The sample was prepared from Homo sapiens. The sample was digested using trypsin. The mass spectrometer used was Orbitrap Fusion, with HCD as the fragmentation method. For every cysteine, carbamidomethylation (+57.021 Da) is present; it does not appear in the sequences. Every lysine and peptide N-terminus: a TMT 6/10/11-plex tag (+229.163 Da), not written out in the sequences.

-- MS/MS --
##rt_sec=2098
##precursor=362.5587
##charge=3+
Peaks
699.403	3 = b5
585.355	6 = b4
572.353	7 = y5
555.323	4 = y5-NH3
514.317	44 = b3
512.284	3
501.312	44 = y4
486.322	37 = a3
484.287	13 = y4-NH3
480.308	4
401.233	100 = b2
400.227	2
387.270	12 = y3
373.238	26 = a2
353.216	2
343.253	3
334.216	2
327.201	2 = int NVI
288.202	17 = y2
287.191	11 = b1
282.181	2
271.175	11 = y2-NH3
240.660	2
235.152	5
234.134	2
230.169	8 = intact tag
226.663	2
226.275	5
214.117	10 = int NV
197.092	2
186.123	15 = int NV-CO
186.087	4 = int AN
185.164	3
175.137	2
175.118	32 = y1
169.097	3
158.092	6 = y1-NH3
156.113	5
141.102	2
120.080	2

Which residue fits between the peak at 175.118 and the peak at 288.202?
The step is 113.084; leucine or isoleucine (L/I) has residue mass 113.084 and matches it.

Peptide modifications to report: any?
The answer is no.

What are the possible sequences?
GNLANVIR [0.99]

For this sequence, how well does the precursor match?
The error is -1.2 ppm, given a calculated m/z of 362.5591.

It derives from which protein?
ADP/ATP translocase 1 (SLC25A4, P12235), residues 73 to 80 (not unique: other genes encoding it, 3).